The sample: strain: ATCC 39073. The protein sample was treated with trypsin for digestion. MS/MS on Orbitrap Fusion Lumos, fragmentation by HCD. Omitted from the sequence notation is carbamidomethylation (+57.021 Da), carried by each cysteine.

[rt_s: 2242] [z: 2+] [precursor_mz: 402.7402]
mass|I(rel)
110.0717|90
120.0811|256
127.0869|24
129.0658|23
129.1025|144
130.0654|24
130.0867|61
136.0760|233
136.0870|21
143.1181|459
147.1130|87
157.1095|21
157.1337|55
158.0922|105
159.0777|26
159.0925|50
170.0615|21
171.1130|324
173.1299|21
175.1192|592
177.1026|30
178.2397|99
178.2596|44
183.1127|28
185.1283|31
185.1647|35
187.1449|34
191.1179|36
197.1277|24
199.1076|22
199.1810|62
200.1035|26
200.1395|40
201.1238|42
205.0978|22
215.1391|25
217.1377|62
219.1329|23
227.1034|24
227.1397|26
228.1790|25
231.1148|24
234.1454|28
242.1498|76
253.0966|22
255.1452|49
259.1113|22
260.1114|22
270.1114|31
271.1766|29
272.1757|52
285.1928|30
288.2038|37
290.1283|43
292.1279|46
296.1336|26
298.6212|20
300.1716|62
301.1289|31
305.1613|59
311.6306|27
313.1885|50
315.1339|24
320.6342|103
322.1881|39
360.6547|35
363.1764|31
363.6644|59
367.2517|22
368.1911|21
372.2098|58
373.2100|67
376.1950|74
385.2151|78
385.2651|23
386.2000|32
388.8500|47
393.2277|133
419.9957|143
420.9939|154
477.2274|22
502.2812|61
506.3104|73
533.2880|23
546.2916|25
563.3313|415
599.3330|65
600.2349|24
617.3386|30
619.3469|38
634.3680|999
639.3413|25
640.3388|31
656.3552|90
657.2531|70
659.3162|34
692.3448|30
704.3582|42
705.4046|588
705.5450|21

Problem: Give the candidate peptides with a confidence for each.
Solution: VAAGLAFR
ID confidence: 99%
Also possible: n/a

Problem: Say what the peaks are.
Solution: {"120.0811": "imm(F)", "129.0658": "int. AG", "143.1181": "a2", "157.1095": "y1-H2O", "157.1337": "int. LA-CO", "158.0922": "y1-NH3", "171.1130": "b2", "175.1192": "y1", "185.1283": "int. LA", "200.1035": "int. AAG", "242.1498": "b3", "305.1613": "y2-NH3", "313.1885": "int. AAGL", "322.1881": "y2", "376.1950": "y3-NH3", "393.2277": "y3", "506.3104": "y4", "563.3313": "y5", "617.3386": "y6-NH3", "634.3680": "y6", "705.4046": "y7"}